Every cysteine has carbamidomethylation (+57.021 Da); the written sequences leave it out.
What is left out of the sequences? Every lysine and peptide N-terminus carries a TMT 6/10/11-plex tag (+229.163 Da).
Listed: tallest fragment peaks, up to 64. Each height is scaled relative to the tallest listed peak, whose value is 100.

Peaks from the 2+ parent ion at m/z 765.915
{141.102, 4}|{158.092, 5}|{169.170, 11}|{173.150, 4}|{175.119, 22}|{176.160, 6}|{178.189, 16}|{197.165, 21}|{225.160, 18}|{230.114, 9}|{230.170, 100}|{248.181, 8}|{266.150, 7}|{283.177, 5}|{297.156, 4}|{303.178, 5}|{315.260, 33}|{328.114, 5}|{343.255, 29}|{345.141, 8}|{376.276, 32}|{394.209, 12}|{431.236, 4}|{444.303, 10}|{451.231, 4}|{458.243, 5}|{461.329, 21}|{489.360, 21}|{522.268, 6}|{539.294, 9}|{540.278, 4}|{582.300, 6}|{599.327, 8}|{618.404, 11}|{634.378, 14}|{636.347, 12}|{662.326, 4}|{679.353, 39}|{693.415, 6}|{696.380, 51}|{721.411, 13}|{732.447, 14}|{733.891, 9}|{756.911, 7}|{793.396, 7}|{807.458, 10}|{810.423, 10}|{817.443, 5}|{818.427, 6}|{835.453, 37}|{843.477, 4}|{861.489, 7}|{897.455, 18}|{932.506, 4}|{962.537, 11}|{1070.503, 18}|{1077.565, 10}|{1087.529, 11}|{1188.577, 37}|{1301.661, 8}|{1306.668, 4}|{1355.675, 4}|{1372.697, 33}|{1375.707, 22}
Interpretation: ITW(+3.99)SNPPAQGAR
Confidence: strong, 90%
Lower-ranked matches: nothing close
Mods: oxidation to kynurenine on W3 | Molecular formula: C64[13C]4H108N19[15N]O20 | Explained intensity: 60%
Peak identities: whole tag at 230.170, y7 at 696.380, y7-NH3 at 679.353, b5 at 835.453, y11 at 1188.577, a1 at 315.260, b1 at 343.255, y1 at 175.119, y9 at 897.455, y10-NH3 at 1070.503, b3 at 634.378, b4 at 721.411, int. PPAQ at 394.209, y10 at 1087.529, y8 at 810.423, b2 at 444.303, a5 at 807.458, y6 at 599.327, parent-H2O++ at 756.911, int. PPA at 266.150, y8-NH3 at 793.396, b5-NH3 at 818.427, y6-NH3 at 582.300, int. PPAQGA at 522.268, a4 at 693.415, y1-NH3 at 158.092, b5-H2O at 817.443, y3 at 303.178, int. PAQ at 297.156, y4 at 431.236, b6 at 932.506, int. PPAQG at 451.231

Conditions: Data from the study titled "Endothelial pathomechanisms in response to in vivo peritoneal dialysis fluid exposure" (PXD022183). Sample: Homo sapiens. The protease here was trypsin. The spectra come from Q Exactive, and fragmentation was by HCD.